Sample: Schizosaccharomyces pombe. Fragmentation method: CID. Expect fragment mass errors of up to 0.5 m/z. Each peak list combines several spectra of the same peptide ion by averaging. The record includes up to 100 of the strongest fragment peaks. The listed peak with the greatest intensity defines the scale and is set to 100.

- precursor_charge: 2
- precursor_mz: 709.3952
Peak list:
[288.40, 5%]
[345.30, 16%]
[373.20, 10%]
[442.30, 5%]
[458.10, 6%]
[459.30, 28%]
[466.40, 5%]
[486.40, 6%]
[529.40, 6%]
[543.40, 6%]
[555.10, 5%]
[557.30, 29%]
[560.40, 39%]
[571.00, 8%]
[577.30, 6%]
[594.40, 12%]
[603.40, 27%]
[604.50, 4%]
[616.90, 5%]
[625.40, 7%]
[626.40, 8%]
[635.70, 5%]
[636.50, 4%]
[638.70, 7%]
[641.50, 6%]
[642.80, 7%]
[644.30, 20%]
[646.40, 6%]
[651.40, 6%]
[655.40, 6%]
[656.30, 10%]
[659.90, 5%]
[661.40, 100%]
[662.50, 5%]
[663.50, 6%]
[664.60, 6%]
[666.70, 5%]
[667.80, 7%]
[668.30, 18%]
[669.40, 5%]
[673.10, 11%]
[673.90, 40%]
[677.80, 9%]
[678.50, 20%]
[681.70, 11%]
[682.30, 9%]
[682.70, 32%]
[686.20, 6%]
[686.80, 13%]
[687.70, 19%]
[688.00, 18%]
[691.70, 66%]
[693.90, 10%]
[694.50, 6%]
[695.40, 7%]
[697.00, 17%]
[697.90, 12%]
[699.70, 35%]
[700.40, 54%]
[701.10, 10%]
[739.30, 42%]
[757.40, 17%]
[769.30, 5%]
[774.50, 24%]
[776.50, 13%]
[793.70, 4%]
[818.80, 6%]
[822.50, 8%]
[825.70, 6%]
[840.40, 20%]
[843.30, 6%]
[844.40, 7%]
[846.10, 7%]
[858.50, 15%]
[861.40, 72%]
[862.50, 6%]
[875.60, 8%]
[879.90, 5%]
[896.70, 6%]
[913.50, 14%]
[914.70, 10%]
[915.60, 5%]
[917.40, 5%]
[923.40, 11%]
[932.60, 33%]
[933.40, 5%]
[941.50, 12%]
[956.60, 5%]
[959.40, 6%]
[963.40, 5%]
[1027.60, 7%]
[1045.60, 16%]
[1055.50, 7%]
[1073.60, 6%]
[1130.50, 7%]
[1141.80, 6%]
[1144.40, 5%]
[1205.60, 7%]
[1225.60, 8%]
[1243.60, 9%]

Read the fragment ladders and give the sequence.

Precursor (2+) at m/z 709.3952: neutral mass 1416.776 Da.

y series, read from the C-terminus, starting from water plus a proton (19.018):
y? 345.30: +326.28 = tentatively Y + Y
y? 459.30: +114.00 = N
y? 560.40: +101.10 = T
y? 661.40: +101.00 = T
y? 774.50: +113.10 = L/I
y? 861.40: +86.90 = S
y? 932.60: +71.20 = A
y? 1045.60: +113.00 = L/I
y? 1205.60: +160.00 = a gap consistent with C + G
Difference between MH+ and the last y ion: 212.18 = a gap consistent with D + P, or L/I + V

In the b series, reading runs from the N-terminus and begins at a proton (1.007):
b? 373.20: +372.19 = tentatively W + W
b? 486.40: +113.20 = L/I
b? 557.30: +70.90 = A
b? 644.30: +87.00 = S
b? 858.50: +214.20 = a gap consistent with D + V, or L/I + T
b? 1073.60: +215.10 = a gap consistent with K/Q + S, or N + T
b? 1243.60: +170.00 = a gap consistent with A + V, or G + L/I
Remainder from the last b ion to MH+ minus water: 156.17 = R

Partial sequence: [gap 212.18][gap 160.00]LASLTTN[gap 170.00]R. L is written for L/I.

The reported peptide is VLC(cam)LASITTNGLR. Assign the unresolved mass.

The gap of 212.18 is VL, calculated 212.152.
The gap of 160.00 is C(cam), calculated 160.031.
The gap of 170.00 is GL, calculated 170.106.
Whole peptide: calculated 1416.776 Da, measured 1416.776.

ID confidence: 99%
What each peak is: 345.30 [y3] | 373.20 [b3] | 442.30 [y4-NH3] | 459.30 [y4] | 486.40 [b4] | 529.40 [a5] | 543.40 [y5-NH3] | 557.30 [b5] | 560.40 [y5] | 603.40 [y11^2] | 626.40 [b6-H2O] | 644.30 [b6] | 659.90 [y12^2] | 661.40 [y6] | 662.50 [y6 isotope] | 700.40 [precursor-H2O^2] | 757.40 [b7 or y7-NH3] | 774.50 [y7] | 840.40 [b8-H2O] | 858.50 [b8] | 861.40 [y8] | 862.50 [y8 isotope] | 932.60 [y9] | 933.40 [y9 isotope] | 941.50 [b9-H2O] | 1027.60 [y10-H2O] | 1045.60 [y10] | 1055.50 [b10-H2O] | 1073.60 [b10] | 1205.60 [y11] | 1225.60 [b12-H2O] | 1243.60 [b12]